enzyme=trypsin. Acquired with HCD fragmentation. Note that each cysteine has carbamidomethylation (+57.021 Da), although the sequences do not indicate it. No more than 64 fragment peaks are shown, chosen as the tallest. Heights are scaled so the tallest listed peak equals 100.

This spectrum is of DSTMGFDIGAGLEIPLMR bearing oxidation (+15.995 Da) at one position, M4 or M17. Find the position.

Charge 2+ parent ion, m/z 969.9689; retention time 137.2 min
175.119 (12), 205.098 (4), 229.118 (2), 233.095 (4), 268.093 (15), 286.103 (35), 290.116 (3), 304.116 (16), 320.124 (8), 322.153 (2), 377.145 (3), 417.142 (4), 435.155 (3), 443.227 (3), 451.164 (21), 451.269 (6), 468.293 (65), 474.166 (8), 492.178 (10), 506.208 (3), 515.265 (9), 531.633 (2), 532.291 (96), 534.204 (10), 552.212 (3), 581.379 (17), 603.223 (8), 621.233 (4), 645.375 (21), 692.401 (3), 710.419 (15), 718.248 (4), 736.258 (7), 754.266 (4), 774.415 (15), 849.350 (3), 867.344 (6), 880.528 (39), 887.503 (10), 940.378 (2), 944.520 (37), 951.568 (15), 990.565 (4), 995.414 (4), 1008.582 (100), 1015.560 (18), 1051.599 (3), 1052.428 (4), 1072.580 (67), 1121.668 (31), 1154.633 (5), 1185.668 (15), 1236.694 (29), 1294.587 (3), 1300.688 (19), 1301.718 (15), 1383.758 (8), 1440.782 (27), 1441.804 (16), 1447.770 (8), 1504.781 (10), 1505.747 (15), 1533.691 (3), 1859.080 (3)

It is on M17, making the peptide DSTMGFDIGAGLEIPLM[Oxidation]R. A modification at M17 accounts for y4 at 532.291, y8 at 944.520 and y10 at 1072.580, whereas one at M4 does not.

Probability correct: 0.99
Peak labels:
175.119 → y1
205.098 → internal GF
229.118 → internal DI
233.095 → internal TM
286.103 → b3-18
290.116 → internal TMG
304.116 → b3
320.124 → internal STM
322.153 → y2
417.142 → b4-18
435.155 → b4
451.164 → internal MGFD
468.293 → y4-64
474.166 → b5-18
492.178 → b5
515.265 → y4-17
532.291 → y4
581.379 → y5-64
621.233 → b6-18
645.375 → y5
710.419 → y6-64
736.258 → b7-18
754.266 → b7
774.415 → y6
849.350 → b8-18
867.344 → b8
880.528 → y8-64
887.503 → y7
944.520 → y8
995.414 → b10
1008.582 → y10-64
1015.560 → y9
1052.428 → b11
1072.580 → y10
1121.668 → y11-64
1185.668 → y11
1236.694 → y12-64
1300.688 → y12
1383.758 → y13-64
1440.782 → y14-64
1447.770 → y13
1504.781 → y14